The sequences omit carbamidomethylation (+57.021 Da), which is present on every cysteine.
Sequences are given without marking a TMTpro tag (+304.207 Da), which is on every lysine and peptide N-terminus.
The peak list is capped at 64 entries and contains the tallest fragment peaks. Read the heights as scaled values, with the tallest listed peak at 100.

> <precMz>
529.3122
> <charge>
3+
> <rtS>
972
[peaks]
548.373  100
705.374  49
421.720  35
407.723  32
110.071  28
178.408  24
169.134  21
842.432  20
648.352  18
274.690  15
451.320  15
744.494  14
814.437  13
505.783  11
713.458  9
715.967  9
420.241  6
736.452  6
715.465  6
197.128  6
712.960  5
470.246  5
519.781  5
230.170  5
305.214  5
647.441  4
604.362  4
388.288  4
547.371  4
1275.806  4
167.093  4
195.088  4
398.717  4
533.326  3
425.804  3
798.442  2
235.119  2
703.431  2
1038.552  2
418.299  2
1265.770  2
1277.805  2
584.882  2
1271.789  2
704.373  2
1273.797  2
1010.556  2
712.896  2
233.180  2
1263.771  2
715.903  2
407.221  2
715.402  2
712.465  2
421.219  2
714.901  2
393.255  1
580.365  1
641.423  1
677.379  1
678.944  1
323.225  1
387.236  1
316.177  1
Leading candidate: DLDGHPVPK
Est. probability: 0.99
Modified residues: only the fixed ones; Elemental formula: C59[13C]14H118N14[15N]4O20; Calculated monoisotopic mass: 1584.9121 Da; Precursor error: +1.7 ppm; Share of listed intensity explained: 69%; Source protein: Transketolase (TKT, P29401); Location: 106-114; Neutral mass: 1584.915 Da; Specificity: one end was not made by the enzyme; Order not shown by the fragments: none
Interpreted peaks:
H immonium: 110.071
internal-GH-CO: 167.093
internal-PV-CO: 169.134
internal-GH: 195.088
internal-PV: 197.128
internal-HP: 235.119
y2^2+: 274.690
cleaved tag: 305.214
b1: 420.241
b5^2+: 421.720
y1: 451.320
b6^2+: 470.246
b7^2+: 519.781
b2: 533.326
y2: 548.373
y3: 647.441
b3: 648.352
a4: 677.379
b4: 705.374
y4: 744.494
a5: 814.437
b5: 842.432
a7: 1010.556
b7: 1038.552

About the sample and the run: The material is from Homo sapiens. The sample: strain: HCT116; material: cell lysate; extract: soluble fraction after 48-58 °C heat gradient; multiplexed treatments: water control, O-acetyl-ADP-ribose, ADP-ribose, nicotinamide, NAD, AMP (1 mM each). Protease used: trypsin. MS instrument: Orbitrap Fusion Lumos | fragmentation: HCD.